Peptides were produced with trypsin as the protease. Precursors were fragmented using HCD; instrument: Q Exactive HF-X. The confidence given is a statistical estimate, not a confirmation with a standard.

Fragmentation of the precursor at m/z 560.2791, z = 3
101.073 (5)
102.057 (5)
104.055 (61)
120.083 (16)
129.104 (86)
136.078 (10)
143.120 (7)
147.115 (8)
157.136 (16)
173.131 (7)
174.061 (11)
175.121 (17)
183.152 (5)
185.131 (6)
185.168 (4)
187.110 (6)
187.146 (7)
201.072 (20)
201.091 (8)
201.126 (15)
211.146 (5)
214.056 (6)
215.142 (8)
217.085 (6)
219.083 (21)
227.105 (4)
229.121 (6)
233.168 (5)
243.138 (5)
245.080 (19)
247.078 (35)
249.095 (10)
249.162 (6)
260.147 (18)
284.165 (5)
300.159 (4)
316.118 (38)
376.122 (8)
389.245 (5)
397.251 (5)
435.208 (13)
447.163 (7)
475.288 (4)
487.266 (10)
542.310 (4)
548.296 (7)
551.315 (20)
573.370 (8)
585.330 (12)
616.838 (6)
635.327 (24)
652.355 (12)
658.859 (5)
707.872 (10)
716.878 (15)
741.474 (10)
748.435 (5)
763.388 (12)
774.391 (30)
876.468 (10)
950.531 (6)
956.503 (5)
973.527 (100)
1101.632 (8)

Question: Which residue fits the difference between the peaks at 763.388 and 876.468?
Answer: gap=113.080; residue=leucine or isoleucine (L/I); residue mass=113.084

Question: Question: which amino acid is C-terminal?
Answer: Arginine [R].

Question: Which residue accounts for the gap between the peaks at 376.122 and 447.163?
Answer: The gap equals 71.041 and corresponds to alanine (A), which has a residue mass of 71.037.

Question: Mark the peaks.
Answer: 175.12 -> y_1 +R, 435.21 -> y_3 +ME, 548.30 -> y_4 +L, 635.33 -> y_5 +S, 763.39 -> y_6 +Q, 876.47 -> y_7 +L, 973.53 -> y_8 +P, 487.27 -> y_8^2, 1101.63 -> y_9 +K, 551.32 -> y_9^2, 616.84 -> y_10^2 +M, 652.36 -> y_11^2 +A, 716.88 -> y_12^2 +E, 774.39 -> y_13^2 +D, 247.08 -> b_2 +MD, 376.12 -> b_3 +E, 447.16 -> b_4 +A, 956.50 -> y_8-17, 542.31 -> y_9-18^2, 707.87 -> y_12-18^2, 219.08 -> a_2, 173.13 -> int(SL-28), 183.15 -> int(PL-28), 201.09 -> int(EA), 201.13 -> int(SL), 211.15 -> int(PL), 217.09 -> int(DE-28), 245.08 -> int(DE), 260.15 -> int(MK), 316.12 -> int(DEA), 101.07 -> immonium Q, 102.06 -> immonium E, 104.06 -> immonium M

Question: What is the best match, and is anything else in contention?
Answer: MDEAMKPLQSLMER, confident, 99%

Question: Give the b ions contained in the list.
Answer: b2, b3 and b4.

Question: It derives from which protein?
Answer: Aminopeptidase (BTBSAS_200005, A0A1D2L015, Brochothrix thermosphacta), residues 168 to 181.

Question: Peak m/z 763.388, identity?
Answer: Assignment for m/z 763.388: y_6, i.e. the last 6 residues (QSLMER), charge 1+.

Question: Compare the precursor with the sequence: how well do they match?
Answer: The error is +15.8 ppm relative to the theoretical m/z of 560.2702.